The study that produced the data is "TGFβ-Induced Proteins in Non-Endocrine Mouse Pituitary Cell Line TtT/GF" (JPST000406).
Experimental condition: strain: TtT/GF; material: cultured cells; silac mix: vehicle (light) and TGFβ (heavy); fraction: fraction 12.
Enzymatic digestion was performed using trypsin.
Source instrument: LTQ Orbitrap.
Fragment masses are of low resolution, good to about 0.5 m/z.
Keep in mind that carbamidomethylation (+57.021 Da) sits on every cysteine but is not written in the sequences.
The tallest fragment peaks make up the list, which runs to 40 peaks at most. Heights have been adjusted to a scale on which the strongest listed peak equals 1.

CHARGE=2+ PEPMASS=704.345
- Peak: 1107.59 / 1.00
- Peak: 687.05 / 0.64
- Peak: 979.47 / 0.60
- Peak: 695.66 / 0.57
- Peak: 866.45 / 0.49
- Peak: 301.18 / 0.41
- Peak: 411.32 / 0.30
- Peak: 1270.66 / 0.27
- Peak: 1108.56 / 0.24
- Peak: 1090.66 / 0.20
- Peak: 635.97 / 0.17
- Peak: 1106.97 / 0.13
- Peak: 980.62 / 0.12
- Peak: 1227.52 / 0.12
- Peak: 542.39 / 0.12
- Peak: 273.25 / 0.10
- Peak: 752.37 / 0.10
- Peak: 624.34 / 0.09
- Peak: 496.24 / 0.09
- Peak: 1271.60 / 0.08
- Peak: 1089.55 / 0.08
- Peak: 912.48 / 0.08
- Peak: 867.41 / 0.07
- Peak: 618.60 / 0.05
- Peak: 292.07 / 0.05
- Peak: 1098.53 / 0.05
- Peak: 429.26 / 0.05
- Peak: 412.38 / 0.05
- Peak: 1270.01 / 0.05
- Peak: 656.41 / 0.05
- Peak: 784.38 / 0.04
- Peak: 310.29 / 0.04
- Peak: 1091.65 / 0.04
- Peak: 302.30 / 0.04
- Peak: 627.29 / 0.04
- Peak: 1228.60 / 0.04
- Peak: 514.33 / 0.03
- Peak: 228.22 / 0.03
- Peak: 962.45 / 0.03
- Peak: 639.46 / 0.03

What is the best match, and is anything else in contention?
HYQINQQWER[Label:13C(6)], 99%

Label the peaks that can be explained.
273.25 is a2 | 301.18 is b2 | 310.29 is y2 | 411.32 is b3-H2O | 412.38 is b3-H2O+i | 429.26 is b3 | 496.24 is y3 | 514.33 is a4 | 542.39 is b4 | 624.34 is y4 | 635.97 is y9^2 | 639.46 is b5-NH3 | 656.41 is b5 | 695.66 is prec-H2O^2 | 752.37 is y5 | 784.38 is b6 | 866.45 is y6 | 867.41 is y6+i | 912.48 is b7 | 962.45 is y7-NH3 | 979.47 is y7 | 980.62 is y7+i | 1089.55 is y8-H2O | 1098.53 is b8 | 1107.59 is y8 | 1108.56 is y8+i | 1227.52 is b9 | 1228.60 is b9+i | 1270.66 is y9 | 1271.60 is y9+i

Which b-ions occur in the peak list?
b2, b3, b4, b5, b6, b7, b8 and b9.

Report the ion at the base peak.
The peak at m/z 1107.59 comes from y8, that is, the last 8 residues (QINQQWER), charge 1+.

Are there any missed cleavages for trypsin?
No.

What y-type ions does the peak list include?
y2, y3, y4, y5, y6, y7, y8 and y9.